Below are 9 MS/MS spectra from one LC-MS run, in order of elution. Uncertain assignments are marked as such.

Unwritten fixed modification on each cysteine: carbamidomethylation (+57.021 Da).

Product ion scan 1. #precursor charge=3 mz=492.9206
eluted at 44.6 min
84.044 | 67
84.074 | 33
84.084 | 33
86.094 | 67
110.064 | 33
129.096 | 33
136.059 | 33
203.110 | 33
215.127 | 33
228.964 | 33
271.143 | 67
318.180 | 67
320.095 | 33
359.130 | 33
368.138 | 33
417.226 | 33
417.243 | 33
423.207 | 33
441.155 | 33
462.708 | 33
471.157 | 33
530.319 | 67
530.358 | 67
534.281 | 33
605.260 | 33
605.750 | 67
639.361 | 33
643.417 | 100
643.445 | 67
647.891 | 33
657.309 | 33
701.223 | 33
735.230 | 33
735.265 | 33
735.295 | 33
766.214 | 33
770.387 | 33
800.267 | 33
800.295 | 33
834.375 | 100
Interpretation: DNNNYNVLIVGNK, probability 0.90
Explained intensity: 17% | Bonds covered: 4 of 12 | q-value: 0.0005 | Taxon: Helicobacter pylori | Order taken from the database: D1-N6, G11-K13
Annotated peaks:
86.094	immonium L/I
318.180	y3
417.243	y4
643.417	y6
735.265	b6

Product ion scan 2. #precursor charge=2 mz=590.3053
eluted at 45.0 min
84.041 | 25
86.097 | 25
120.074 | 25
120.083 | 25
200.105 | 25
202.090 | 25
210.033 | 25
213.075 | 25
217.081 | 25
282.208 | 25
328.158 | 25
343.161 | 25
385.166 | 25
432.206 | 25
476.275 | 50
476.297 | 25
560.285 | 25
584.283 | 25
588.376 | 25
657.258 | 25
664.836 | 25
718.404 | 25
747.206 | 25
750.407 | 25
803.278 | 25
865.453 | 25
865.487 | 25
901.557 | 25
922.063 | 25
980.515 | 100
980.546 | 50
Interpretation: AQDFEILTSR, probability 0.90
Explained intensity: 22% | Bonds covered: 2 of 9 | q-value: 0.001 | Taxon: Helicobacter pylori | Order taken from the database: A1-Q2, F4-R10
Annotated peaks:
86.097	immonium L/I
120.083	immonium F
200.105	b2
865.487	y7
980.515	y8

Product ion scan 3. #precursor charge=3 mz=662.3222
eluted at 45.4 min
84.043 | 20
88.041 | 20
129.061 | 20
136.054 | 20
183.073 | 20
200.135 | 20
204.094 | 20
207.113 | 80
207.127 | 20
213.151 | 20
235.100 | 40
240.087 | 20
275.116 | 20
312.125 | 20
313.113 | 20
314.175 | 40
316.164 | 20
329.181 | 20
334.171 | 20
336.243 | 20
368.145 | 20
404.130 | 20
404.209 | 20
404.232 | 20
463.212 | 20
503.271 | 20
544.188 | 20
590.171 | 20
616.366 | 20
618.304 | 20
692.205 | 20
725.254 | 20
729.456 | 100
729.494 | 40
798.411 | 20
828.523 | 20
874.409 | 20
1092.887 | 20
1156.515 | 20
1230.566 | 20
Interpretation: AYVESGM(ox)CENVLIVGAEK, probability 0.90
Explained intensity: 36% | Bonds covered: 7 of 17 | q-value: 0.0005 | Order taken from the database: A1-V3, S5-N10, G15-K18
Annotated peaks:
84.043	immonium E-H2O
207.113	a2
316.164	b3-H2O
329.181	y3-H2O
334.171	b3
404.209	y4
463.212	b4
503.271	y5
616.366	y6
729.456	y7
828.523	y8

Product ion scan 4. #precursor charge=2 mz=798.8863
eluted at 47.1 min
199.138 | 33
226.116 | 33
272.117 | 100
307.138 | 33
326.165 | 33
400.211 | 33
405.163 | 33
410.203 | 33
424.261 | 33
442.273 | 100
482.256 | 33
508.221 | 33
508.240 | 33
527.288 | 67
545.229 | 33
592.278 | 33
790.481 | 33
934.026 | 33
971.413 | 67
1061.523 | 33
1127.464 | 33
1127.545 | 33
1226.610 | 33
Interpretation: VGDVVGVGCFVNSCK, probability 0.90
Explained intensity: 21% | Bonds covered: 4 of 14 | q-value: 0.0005 | Order taken from the database: V1-G6, G8-V11, N12-S13, C14-K15
Annotated peaks:
307.138	y2
508.221	y4
527.288	b6
971.413	y8

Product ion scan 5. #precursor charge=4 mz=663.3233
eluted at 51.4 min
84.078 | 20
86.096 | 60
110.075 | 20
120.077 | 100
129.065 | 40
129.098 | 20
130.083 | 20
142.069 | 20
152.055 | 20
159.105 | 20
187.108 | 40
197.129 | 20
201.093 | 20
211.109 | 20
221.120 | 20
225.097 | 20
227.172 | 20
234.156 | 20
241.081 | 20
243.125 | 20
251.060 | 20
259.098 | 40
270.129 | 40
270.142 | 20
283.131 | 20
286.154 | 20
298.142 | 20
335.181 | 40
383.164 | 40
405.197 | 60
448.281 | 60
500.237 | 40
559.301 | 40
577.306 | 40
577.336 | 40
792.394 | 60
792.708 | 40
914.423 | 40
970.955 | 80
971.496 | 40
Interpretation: AGFTSVM(ox)IDASHHAFEENLELTSK, probability 0.60
Annotated peaks:
86.096	immonium L/I
129.065	b2
448.281	y4
559.301	y5-H2O
914.423	y16++
970.955	y17++

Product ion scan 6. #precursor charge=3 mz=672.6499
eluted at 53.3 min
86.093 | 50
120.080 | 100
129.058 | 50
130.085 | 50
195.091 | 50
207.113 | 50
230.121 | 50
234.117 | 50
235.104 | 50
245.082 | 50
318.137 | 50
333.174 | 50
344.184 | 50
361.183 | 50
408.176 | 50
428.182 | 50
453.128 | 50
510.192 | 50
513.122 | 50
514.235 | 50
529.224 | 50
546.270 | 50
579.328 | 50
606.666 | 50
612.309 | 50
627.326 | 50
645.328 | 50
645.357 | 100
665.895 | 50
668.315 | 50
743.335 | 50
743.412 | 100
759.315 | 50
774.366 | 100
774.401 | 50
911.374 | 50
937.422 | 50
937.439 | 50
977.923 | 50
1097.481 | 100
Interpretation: NFVSDSLGVCYEVQGGER, probability 0.90
Explained intensity: 24% | Bonds covered: 6 of 17 | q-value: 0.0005 | Order taken from the database: N1-V3, S4-V9, Q14-R18
Annotated peaks:
120.080	immonium F
361.183	b3
546.270	y5
627.326	y6-H2O
645.328	y6
774.366	y7
937.439	y8
1097.481	y9

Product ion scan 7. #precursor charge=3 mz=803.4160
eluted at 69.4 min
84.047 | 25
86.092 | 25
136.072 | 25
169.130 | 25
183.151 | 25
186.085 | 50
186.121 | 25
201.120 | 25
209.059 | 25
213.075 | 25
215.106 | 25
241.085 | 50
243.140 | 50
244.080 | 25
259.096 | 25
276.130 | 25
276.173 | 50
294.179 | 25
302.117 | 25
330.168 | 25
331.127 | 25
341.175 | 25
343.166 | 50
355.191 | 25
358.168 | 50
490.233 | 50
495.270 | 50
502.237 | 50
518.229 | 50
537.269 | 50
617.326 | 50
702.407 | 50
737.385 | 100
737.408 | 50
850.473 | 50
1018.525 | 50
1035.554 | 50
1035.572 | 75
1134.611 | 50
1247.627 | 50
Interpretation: VDQFVILEENSVGQISLENFK, probability 0.90
Explained intensity: 38% | Bonds covered: 9 of 20 | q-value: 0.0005 | Taxon: Helicobacter pylori | Order taken from the database: V1-D2, V5-S11, G13-Q14, S16-L17, E18-N19, F20-K21
Annotated peaks:
215.106	b2
276.173	y2-H2O
294.179	y2
330.168	internal-SLE
331.127	internal-ENS
343.166	b3
490.233	b4
537.269	y4
737.385	y6
850.473	y7
1018.525	y9-NH3
1035.554	y9
1134.611	y10

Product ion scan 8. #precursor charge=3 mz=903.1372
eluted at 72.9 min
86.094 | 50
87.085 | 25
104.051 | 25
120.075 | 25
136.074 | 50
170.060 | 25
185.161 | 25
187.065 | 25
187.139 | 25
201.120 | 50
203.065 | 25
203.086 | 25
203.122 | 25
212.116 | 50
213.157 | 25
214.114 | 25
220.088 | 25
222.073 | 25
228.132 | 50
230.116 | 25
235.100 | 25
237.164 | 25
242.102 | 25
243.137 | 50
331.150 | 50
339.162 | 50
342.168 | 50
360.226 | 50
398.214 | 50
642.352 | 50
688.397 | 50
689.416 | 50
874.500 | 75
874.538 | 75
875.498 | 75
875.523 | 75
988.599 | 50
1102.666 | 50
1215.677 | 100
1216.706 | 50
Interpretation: SDMGSVQMELVTTINNISVTQVNVK, probability 0.60
Annotated peaks:
86.094	immonium L/I
104.051	immonium M
203.065	b2
360.226	y3
688.397	y6
874.500	y8
875.498	y8 isotope
1215.677	y11

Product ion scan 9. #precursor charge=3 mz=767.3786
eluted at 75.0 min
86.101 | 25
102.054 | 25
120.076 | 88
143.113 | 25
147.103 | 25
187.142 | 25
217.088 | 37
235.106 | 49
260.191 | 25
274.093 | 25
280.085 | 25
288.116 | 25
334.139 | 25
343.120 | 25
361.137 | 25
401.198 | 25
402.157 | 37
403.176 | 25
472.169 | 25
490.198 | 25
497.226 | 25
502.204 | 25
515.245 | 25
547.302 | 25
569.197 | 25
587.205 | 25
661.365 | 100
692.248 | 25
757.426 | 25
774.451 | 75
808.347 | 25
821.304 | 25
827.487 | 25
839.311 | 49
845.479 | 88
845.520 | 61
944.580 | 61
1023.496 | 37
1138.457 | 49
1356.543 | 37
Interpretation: SGESEDSFIADFAVALNTGEIK, probability 0.90
Explained intensity: 31% | Bonds covered: 7 of 21 | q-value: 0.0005 | Taxon: Helicobacter pylori | Order taken from the database: S1-S4, E5-S7, I9-D11, F12-A13, A15-N17, T18-K22
Annotated peaks:
102.054	immonium E
334.139	internal-ADF
343.120	b4-H2O
361.137	b4
472.169	b5-H2O
547.302	y5
587.205	b6-H2O
692.248	b7
821.304	b8-H2O
839.311	b8
845.479	y8
1138.457	b11
1356.543	b13

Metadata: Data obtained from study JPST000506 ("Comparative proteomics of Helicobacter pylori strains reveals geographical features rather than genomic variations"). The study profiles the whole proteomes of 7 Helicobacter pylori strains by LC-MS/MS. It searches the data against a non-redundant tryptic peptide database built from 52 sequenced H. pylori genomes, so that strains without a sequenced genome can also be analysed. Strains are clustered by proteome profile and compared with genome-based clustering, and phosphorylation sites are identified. The sample: organism: Helicobacter pylori. The digestion used trypsin.